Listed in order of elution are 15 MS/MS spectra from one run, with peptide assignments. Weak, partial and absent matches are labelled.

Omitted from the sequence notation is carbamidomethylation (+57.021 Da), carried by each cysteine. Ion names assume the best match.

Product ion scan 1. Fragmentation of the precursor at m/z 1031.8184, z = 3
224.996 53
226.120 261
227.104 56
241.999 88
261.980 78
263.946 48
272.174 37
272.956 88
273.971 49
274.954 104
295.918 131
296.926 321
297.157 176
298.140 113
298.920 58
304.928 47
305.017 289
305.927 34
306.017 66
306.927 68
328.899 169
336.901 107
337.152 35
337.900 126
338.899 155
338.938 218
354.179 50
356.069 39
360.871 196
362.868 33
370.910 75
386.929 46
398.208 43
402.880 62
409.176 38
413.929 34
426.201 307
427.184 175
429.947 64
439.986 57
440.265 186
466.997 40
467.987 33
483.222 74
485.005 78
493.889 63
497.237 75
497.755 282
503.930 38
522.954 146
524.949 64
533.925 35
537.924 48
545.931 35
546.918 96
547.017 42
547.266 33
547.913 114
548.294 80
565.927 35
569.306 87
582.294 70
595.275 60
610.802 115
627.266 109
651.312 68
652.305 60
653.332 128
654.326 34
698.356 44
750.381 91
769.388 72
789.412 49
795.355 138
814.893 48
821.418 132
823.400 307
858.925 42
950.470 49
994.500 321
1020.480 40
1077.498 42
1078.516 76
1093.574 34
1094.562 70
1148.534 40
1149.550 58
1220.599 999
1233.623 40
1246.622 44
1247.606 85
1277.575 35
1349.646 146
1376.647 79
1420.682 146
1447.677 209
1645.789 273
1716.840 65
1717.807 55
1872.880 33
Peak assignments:
- 272.174: y2
- 440.265: y4
- 569.306: y5
- 698.356: y6
- 769.388: y7
- 994.500: y9
- 497.755: y9(2+)
- 1220.599: y11
- 610.802: y11(2+)
- 1349.646: y12
- 1420.682: y13
- 1645.789: y15
- 823.400: y15(2+)
- 1716.840: y16
- 858.925: y16(2+)
- 1149.550: y21(2+)
- 1233.623: y23(2+)
- 298.140: b3
- 627.266: b6
- 795.355: b8
- 1020.480: b10
- 1148.534: b11
- 1277.575: b12
- 1376.647: b13
- 1447.677: b14
- 1872.880: b18
- 814.893: y15-NH3(2+)
- 297.157: APQ internal
- 354.179: PQQ internal
- 426.201: PQAE internal
- 427.184: PAEE internal
- 483.222: PQQE internal
- 582.294: PQQEV internal
- 595.275: PAEEPA internal
- 651.312: PAPQQE internal
- 653.332: PQQEVA internal
Leading candidate: EAPAEEPAPQQEVAPQAEPEPQAEEPAPR with an M+1 precursor
ID confidence: 98%
Matched intensity: 50%; Observed mass: 3092.433 Da (M+1 peak); Order taken from the database: E1-P3, A4-E6, P7-A8, P9-Q10, P15-Q16, P19-E20, P21-Q22, P26-A27, P28-R29

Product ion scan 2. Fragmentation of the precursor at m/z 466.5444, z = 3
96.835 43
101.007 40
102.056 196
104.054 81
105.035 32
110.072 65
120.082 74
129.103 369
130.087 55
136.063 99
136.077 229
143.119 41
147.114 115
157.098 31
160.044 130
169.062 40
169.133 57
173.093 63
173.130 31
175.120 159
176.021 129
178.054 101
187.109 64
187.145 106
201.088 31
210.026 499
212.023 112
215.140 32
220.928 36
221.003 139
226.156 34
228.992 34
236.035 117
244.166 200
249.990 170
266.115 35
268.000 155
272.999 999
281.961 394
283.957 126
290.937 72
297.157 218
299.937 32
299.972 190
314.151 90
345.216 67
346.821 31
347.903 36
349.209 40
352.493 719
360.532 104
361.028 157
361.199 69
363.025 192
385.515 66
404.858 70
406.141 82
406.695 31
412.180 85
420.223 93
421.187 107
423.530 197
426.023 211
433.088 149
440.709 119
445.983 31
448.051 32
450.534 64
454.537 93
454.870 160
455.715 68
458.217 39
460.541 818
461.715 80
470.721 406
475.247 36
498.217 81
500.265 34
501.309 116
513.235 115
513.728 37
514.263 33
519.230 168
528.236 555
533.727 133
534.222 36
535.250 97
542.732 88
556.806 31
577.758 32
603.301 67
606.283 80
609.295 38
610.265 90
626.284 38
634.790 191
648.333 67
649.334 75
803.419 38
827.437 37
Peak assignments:
- 175.120: y1
- 361.199: y2
- 475.247: y3
- 603.301: y4
- 803.419: y6
- 528.236: y8(2+)
- 385.515: y9(3+)
- 606.283: y10(2+)
- 634.790: y11(2+)
- 423.530: y11(3+)
- 458.217: y3-NH3
- 519.230: y8-H2O(2+)
- 626.284: y11-NH3(2+)
- 169.062: b2-H2O
- 102.056: a1
- 460.541: prec-H2O(3+)
Leading candidate: EGGVDVSIQNWR plus a potassium ion in place of a proton (+37.956 Da), site not determined
ID confidence: 45%
Observed mass: 1396.611 Da

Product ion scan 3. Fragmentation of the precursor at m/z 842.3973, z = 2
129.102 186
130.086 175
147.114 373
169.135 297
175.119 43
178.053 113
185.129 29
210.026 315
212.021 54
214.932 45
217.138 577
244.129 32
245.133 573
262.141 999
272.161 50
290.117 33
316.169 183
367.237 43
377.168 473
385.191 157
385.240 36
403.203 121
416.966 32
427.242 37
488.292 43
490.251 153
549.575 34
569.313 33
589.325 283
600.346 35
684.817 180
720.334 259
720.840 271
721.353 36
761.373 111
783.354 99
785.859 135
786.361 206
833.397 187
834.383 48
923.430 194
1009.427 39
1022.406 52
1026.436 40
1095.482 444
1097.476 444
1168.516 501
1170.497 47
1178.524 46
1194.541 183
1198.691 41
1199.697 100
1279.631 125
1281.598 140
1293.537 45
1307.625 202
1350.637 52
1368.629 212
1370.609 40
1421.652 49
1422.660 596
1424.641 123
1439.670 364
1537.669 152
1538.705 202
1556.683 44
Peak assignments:
- 147.114: y1
- 262.141: y2
- 377.168: y3
- 490.251: y4
- 589.325: y5
- 761.373: y7
- 1026.436: y9
- 1097.476: y10
- 1168.516: y11
- 1281.598: y12
- 1368.629: y13
- 684.817: y13(2+)
- 1439.670: y14
- 720.334: y14(2+)
- 785.859: y15(2+)
- 245.133: b2
- 316.169: b3
- 403.203: b4
- 923.430: b9
- 1095.482: b11
- 1194.541: b12
- 1307.625: b13
- 1422.660: b14
- 1537.669: b15
- 129.102: y1-H2O
- 130.086: y1-NH3
- 244.129: y2-H2O
- 1350.637: y13-H2O
- 1421.652: y14-H2O
- 385.191: b4-H2O
- 569.313: b6-H2O
- 217.138: a2
- 1279.631: a13
- 833.397: prec-H2O(2+)
- 185.129: LA internal
- 272.161: ASL internal
- 290.117: MAS internal
- 720.840: y14(2+)+i
- 786.361: y15(2+)+i
Leading candidate: LMASLAAQDGDVIDDK plus a sodium ion in place of a proton (+21.982 Da), site not determined
ID confidence: 90%
Observed mass: 1682.780 Da

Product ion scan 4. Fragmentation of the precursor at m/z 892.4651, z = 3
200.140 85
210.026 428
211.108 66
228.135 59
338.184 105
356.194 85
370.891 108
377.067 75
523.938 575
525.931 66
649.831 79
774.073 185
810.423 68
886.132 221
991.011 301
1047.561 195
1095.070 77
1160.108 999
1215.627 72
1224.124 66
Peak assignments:
- 991.011: y18(2+)
- 1047.561: y19(2+)
- 1160.108: y22(2+)
- 1224.124: y23(2+)
- 228.135: b2
- 356.194: b3
- 1215.627: y23-NH3(2+)
- 211.108: b2-NH3
- 338.184: b3-H2O
- 200.140: a2
- 886.132: prec-H2O(3+)
Leading candidate: QVQPGALSISQATESGTVYRPSEIR with an M+1 precursor
ID confidence: 60%
Observed mass: 2674.373 Da (M+1 peak)

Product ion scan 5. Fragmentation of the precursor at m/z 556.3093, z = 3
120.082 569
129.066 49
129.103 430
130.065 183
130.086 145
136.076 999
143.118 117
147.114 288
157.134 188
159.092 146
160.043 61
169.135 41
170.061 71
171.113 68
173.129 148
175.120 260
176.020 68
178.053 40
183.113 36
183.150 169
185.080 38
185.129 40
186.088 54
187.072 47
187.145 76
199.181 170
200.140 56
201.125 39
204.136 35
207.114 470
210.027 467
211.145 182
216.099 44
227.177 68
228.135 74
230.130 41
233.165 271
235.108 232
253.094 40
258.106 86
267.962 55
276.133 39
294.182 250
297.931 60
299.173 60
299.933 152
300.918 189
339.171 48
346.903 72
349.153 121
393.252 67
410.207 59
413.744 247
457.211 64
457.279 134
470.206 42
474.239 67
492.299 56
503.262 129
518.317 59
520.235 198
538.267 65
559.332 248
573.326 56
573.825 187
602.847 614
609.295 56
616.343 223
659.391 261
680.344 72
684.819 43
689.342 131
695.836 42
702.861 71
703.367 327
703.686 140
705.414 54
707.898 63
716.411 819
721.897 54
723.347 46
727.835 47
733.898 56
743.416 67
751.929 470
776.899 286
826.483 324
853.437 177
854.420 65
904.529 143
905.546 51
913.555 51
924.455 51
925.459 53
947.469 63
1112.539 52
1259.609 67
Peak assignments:
- 175.120: y1
- 492.299: y4
- 904.529: y8
- 559.332: y10(2+)
- 602.847: y11(2+)
- 659.391: y12(2+)
- 716.411: y13(2+)
- 751.929: y14(2+)
- 235.108: b2
- 349.153: b3
- 707.898: y13-NH3(2+)
- 743.416: y14-NH3(2+)
- 207.114: a2
- 299.173: ANL internal
- 120.082: imm. F
- 136.076: imm. Y
Leading candidate: YANLSGRPTTLAFVR with an M+1 precursor
ID confidence: 99%
Matched intensity: 38%; Observed mass: 1665.906 Da (M+1 peak); Order taken from the database: G6-R7, P8-L11, A12-V14

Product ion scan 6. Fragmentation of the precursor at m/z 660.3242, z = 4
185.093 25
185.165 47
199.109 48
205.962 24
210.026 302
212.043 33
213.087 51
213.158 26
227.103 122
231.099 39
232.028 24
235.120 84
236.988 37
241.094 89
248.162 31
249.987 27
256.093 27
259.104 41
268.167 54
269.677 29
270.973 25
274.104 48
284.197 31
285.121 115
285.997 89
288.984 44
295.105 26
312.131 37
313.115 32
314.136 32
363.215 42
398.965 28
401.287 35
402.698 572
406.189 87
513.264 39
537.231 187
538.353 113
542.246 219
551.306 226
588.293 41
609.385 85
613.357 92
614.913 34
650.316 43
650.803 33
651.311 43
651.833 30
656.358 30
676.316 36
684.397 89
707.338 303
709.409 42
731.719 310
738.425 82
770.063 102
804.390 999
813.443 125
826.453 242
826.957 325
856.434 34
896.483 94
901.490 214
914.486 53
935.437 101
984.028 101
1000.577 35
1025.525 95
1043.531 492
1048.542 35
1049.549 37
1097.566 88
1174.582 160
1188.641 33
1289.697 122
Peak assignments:
- 401.287: y3
- 538.353: y4
- 269.677: y4(2+)
- 609.385: y5
- 738.425: y6
- 901.490: y7
- 1000.577: y8
- 551.306: y9(2+)
- 1188.641: y10
- 1289.697: y11
- 826.453: y14(2+)
- 984.028: y17(2+)
- 656.358: y17(3+)
- 1048.542: y18(2+)
- 731.719: y19(3+)
- 770.063: y20(3+)
- 259.104: b3
- 241.094: b3-H2O
- 312.131: b4-H2O
- 313.115: b4-NH3
- 256.093: SAD-H2O internal
- 274.104: SAD internal
- 314.136: PES internal
- 363.215: PHK internal
- 542.246: PESLD internal
- 826.957: y14(2+)+i
Leading candidate: GNSADPESLDPHKTSTVYEAHILR with an M+1 precursor
ID confidence: 80%
Alternatives: GN(deam)SADPESLDPHKTSTVYEAHILR (10%)
A deamidated peptide is hard to tell from a heavier isotope of the unmodified one.
Observed mass: 2637.268 Da (M+1 peak)

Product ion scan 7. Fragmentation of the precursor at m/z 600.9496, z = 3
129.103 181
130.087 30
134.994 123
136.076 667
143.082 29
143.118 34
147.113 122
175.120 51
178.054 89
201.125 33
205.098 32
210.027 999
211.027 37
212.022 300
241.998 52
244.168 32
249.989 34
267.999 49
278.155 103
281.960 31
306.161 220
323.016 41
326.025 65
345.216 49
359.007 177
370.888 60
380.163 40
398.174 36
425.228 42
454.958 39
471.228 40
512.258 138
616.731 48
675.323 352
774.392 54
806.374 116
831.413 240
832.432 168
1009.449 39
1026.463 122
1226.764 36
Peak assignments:
- 147.113: y1
- 278.155: y2
- 425.228: y3
- 512.258: y4
- 675.323: y5
- 774.392: y6
- 831.413: y7
- 806.374: b8
- 1026.463: b10
- 129.103: y1-H2O
- 130.087: y1-NH3
- 380.163: YSF-H2O internal
- 398.174: YSF internal
- 136.076: imm. Y
Leading candidate: AGTFKADDYGVYSFMK with an M+1 precursor
ID confidence: 99%
Matched intensity: 44%; Observed mass: 1799.827 Da (M+1 peak); Order taken from the database: A1-D8

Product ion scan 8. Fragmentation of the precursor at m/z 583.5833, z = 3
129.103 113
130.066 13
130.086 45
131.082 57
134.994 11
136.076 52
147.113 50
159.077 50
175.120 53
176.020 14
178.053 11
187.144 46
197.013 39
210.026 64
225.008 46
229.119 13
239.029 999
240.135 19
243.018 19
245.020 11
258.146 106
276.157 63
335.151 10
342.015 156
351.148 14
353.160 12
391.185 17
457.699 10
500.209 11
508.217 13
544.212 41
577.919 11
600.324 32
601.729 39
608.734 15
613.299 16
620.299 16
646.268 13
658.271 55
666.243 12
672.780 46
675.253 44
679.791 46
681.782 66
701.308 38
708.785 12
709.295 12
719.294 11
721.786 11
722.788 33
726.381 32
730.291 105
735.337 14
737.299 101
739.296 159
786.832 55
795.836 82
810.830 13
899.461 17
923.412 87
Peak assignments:
- 147.113: y1
- 276.157: y2
- 391.185: y3
- 646.268: y11(2+)
- 681.782: y12(2+)
- 739.296: y13(2+)
- 795.836: y14(2+)
- 159.077: b2
- 129.103: y1-H2O
- 130.086: y1-NH3
- 258.146: y2-H2O
- 130.066: y2-NH3(2+)
- 672.780: y12-H2O(2+)
- 730.291: y13-H2O(2+)
- 786.832: y14-H2O(2+)
- 131.082: a2
Leading candidate: GTIDAAEFVGPFDDEK with a calcium ion in place of two protons (+37.947 Da) (unlocalised)
ID confidence: 40%
Observed mass: 1747.728 Da

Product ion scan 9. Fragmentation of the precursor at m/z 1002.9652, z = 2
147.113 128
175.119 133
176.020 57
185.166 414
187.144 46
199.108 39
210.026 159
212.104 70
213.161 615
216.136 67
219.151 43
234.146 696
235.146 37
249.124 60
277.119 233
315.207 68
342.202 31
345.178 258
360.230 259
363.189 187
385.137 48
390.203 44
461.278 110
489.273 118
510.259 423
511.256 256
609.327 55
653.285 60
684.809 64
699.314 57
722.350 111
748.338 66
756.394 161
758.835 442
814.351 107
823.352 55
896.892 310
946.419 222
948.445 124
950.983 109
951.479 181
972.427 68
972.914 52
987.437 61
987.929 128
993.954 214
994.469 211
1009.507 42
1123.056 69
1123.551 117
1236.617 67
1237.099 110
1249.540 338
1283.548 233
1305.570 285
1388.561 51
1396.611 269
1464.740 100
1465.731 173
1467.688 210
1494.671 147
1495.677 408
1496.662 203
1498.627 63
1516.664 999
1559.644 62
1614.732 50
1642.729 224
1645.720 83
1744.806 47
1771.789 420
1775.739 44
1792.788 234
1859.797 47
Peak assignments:
- 147.113: y1
- 234.146: y2
- 363.189: y3
- 510.259: y4
- 609.327: y5
- 756.394: y6
- 1305.570: y11
- 653.285: y11(2+)
- 1516.664: y13
- 758.835: y13(2+)
- 1645.720: y14
- 823.352: y14(2+)
- 1792.788: y15
- 896.892: y15(2+)
- 946.419: y16(2+)
- 213.161: b2
- 360.230: b3
- 489.273: b4
- 948.445: b8
- 1249.540: b11
- 1396.611: b12
- 1495.677: b13
- 1771.789: b15
- 216.136: y2-H2O
- 345.178: y3-H2O
- 814.351: y14-H2O(2+)
- 1775.739: y15-NH3
- 185.166: a2
- 461.278: a4
- 1467.688: a13
- 993.954: prec-H2O(2+)
- 212.104: PN internal
- 249.124: FE-CO internal
- 277.119: FE internal
Leading candidate: IVFEPNPEGEDFVFESK with a sodium ion in place of a proton (+21.982 Da) (unlocalised)
ID confidence: 45%
Alternatives: LVFEPNPEGEDFVFESK with a sodium ion in place of a proton (+21.982 Da) (unlocalised) (45%)
These differ only by I and L, which have the same mass.
Observed mass: 2003.916 Da

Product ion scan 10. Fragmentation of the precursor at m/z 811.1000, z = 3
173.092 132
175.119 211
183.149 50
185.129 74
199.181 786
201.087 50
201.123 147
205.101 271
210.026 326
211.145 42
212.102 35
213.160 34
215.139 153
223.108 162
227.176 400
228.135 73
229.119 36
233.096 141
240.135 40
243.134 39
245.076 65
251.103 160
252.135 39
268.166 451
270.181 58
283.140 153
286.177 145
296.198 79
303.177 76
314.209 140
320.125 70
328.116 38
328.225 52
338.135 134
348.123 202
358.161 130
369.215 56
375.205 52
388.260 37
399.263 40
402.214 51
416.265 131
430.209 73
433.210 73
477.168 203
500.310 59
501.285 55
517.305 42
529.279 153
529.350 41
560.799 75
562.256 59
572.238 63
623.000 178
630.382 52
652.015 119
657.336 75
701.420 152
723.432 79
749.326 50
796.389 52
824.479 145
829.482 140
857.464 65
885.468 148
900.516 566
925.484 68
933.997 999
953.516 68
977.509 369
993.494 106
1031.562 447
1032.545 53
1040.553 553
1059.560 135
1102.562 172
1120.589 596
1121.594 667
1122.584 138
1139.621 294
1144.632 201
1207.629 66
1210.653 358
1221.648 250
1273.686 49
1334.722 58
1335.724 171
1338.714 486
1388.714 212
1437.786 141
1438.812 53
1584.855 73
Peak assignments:
- 175.119: y1
- 303.177: y2
- 416.265: y3
- 529.350: y4
- 723.432: y6
- 824.479: y7
- 953.516: y8
- 1040.553: y9
- 1139.621: y10
- 1210.653: y11
- 1338.714: y12
- 1437.786: y13
- 1584.855: y14
- 885.468: y17(2+)
- 933.997: y18(2+)
- 977.509: y19(2+)
- 1102.562: y21(2+)
- 227.176: b2
- 314.209: b3
- 993.494: b10
- 1121.594: y10-H2O
- 1122.584: y10-NH3
- 925.484: y18-NH3(2+)
- 296.198: b3-H2O
- 199.181: a2
- 201.123: IS internal
- 212.102: PGG internal
- 223.108: SY-CO internal
- 228.135: VQ internal
- 251.103: SY internal
- 283.140: PGGA internal
- 320.125: SYS-H2O internal
- 338.135: SYS internal
- 375.205: FVQ internal
- 430.209: PGGAF internal
- 529.279: PGGAFV internal
Leading candidate: LISYSPGGAFVQAVSETGHIIQR with an M+1 precursor
ID confidence: 99%
Matched intensity: 53%; Observed mass: 2430.278 Da (M+1 peak); Order taken from the database: G7-A9, G18-H19

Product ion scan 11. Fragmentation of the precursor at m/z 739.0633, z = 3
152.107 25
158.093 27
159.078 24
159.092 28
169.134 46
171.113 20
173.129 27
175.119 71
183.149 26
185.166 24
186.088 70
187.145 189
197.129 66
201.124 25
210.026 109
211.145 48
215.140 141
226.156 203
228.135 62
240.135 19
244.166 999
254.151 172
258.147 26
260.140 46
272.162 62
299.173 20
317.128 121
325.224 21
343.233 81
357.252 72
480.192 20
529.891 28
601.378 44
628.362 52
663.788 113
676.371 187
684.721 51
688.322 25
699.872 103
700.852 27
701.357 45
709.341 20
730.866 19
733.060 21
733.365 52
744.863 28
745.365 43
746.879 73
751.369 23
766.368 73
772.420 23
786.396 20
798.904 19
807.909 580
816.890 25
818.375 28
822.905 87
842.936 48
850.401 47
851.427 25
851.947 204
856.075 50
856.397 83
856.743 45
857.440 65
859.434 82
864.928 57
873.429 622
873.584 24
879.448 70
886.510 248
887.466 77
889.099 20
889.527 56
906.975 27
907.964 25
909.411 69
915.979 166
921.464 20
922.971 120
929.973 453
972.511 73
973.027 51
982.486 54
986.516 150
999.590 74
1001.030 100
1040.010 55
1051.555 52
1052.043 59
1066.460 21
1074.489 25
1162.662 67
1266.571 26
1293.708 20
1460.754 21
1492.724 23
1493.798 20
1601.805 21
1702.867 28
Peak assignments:
- 244.166: y2
- 357.252: y3
- 601.378: y5
- 746.879: y13(2+)
- 851.947: y15(2+)
- 887.466: y16(2+)
- 972.511: y18(2+)
- 1001.030: y19(2+)
- 1051.555: y20(2+)
- 215.140: b2
- 272.162: b3
- 226.156: y2-H2O
- 842.936: y15-H2O(2+)
- 197.129: b2-H2O
- 254.151: b3-H2O
- 187.145: a2
- 733.060: prec-H2O(3+)
- 228.135: GVA internal
- 240.135: AAP internal
- 258.147: TGV internal
- 299.173: GVAA internal
Leading candidate: LTGVAAPLPIVNVDTDMIIPK and a calcium ion in place of two protons (+37.947 Da), position not fixed by the fragments
ID confidence: 90%
Observed mass: 2214.168 Da

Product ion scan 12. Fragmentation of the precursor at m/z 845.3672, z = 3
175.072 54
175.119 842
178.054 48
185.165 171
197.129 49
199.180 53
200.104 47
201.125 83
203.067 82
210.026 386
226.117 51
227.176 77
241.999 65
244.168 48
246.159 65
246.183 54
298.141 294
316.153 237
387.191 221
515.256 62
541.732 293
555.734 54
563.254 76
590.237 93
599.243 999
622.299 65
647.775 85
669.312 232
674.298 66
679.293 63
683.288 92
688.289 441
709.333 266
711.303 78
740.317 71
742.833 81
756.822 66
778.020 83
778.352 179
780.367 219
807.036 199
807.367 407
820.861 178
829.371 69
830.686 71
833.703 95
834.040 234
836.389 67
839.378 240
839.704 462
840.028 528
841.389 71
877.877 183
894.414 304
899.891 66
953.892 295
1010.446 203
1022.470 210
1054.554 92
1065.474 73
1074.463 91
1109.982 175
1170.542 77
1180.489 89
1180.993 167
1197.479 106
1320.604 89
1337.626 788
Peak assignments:
- 175.119: y1
- 622.299: y5
- 709.333: y6
- 780.367: y7
- 894.414: y8
- 1022.470: y9
- 1337.626: y12
- 669.312: y12(2+)
- 953.892: y16(2+)
- 1010.446: y17(2+)
- 1074.463: y18(2+)
- 1109.982: y19(2+)
- 778.020: y20(3+)
- 203.067: b2
- 316.153: b3
- 387.191: b4
- 515.256: b5
- 1197.479: b10
- 1320.604: y12-NH3
- 1065.474: y18-H2O(2+)
- 298.141: b3-H2O
- 175.072: a2
- 839.378: prec-H2O(3+)
- 839.704: prec-NH3(3+)
- 200.104: AQ internal
- 201.125: SL internal
- 778.352: y20(3+)+i
Leading candidate: DSLAQLTWEDPAFQNASGQFDR + a calcium ion in place of two protons (+37.947 Da) (site open)
ID confidence: 90%
Observed mass: 2533.080 Da

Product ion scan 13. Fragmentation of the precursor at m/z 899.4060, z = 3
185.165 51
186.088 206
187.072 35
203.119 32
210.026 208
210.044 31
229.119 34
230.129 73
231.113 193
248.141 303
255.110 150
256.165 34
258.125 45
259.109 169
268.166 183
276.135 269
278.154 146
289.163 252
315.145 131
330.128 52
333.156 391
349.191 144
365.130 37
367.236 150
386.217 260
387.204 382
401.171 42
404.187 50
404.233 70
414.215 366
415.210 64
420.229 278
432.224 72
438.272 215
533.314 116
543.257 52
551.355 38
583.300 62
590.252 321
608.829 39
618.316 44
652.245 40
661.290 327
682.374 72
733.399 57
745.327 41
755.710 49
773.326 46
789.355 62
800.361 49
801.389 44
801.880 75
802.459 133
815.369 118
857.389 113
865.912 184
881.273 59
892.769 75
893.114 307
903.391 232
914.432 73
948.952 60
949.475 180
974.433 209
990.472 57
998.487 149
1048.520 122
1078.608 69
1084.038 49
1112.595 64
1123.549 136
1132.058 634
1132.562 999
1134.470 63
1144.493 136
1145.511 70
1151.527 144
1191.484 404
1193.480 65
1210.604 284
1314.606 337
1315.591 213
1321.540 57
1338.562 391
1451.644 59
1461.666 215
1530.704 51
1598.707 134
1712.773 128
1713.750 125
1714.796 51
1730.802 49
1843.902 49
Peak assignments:
- 289.163: y2
- 404.187: y3
- 590.252: y5
- 661.290: y6
- 789.355: y7
- 903.391: y8
- 974.433: y9
- 1134.470: y10
- 1191.484: y11
- 1338.562: y12
- 1451.644: y13
- 186.088: b2
- 815.369: b8
- 914.432: b9
- 1144.493: b11
- 1321.540: y12-NH3
- 255.110: b3-H2O
- 330.128: VDD internal
- 365.130: FGC internal
Leading candidate: NASVDWAAVDDVIFGCANQAGEDNR with an M+2 precursor
ID confidence: 99%
Matched intensity: 23%; Observed mass: 2695.196 Da (M+2 peak); Order taken from the database: N1-A2, S3-A8, G21-E22, N24-R25

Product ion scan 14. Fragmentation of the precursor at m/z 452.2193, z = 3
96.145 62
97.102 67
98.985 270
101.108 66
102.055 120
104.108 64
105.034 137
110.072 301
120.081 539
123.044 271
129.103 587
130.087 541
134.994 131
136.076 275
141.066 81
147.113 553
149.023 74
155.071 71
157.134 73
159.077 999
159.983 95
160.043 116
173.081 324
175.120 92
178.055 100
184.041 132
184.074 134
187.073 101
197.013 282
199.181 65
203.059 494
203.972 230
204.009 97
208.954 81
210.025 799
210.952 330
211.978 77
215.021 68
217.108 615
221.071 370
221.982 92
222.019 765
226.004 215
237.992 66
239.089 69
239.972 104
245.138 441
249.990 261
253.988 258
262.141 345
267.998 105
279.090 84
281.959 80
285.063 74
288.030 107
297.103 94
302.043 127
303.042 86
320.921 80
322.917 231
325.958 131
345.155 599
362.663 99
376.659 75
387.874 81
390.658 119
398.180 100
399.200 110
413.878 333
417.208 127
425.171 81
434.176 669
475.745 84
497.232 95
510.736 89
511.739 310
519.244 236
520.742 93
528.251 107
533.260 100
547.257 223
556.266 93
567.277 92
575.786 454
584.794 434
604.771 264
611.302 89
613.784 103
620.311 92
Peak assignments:
- 147.113: y1
- 262.141: y2
- 528.251: y9(2+)
- 584.794: y10(2+)
- 620.311: y11(2+)
- 413.878: y11(3+)
- 187.073: b2
- 129.103: y1-H2O
- 130.087: y1-NH3
- 519.244: y9-H2O(2+)
- 575.786: y10-H2O(2+)
- 611.302: y11-H2O(2+)
- 159.077: a2
- 101.108: imm. K
Leading candidate: DAIETALDLLDK with a calcium ion in place of two protons (+37.947 Da) (unlocalised)
ID confidence: 30%
Observed mass: 1353.636 Da

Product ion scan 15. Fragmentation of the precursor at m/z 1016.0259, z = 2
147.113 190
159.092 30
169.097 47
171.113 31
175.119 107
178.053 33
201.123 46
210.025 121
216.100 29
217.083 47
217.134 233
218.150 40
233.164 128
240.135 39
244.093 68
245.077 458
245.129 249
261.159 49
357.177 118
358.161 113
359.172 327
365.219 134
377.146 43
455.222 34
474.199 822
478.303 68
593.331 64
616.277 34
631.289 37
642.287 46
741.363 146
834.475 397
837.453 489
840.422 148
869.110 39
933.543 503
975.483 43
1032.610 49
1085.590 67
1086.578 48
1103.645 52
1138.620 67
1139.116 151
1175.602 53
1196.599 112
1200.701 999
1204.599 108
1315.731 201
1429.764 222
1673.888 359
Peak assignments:
- 147.113: y1
- 218.150: y2
- 365.219: y3
- 478.303: y4
- 593.331: y5
- 834.475: y8
- 933.543: y9
- 1032.610: y10
- 1103.645: y11
- 1200.701: y12
- 1315.731: y13
- 1429.764: y14
- 1673.888: y16
- 837.453: y16(2+)
- 245.077: b2
- 358.161: b3
- 201.123: y2-NH3
- 217.083: a2
- 169.097: PA internal
- 171.113: AV internal
- 217.134: PF-CO internal
- 233.164: IF-CO internal
- 245.129: PF internal
- 261.159: IF internal
- 357.177: GALD internal
- 359.172: PFN internal
- 377.146: FND internal
- 474.199: PFND internal
- 642.287: PFNDPA internal
Leading candidate: N(deam)EIPFNDPAVVGALDIFAK
ID confidence: 90%
Matched intensity: 81%; Observed mass: 2030.037 Da; Order taken from the database: N1-E2, P4-F5, G12-L14

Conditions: Protein digestion was performed with trypsin. Mass spectrometer: Q Exactive.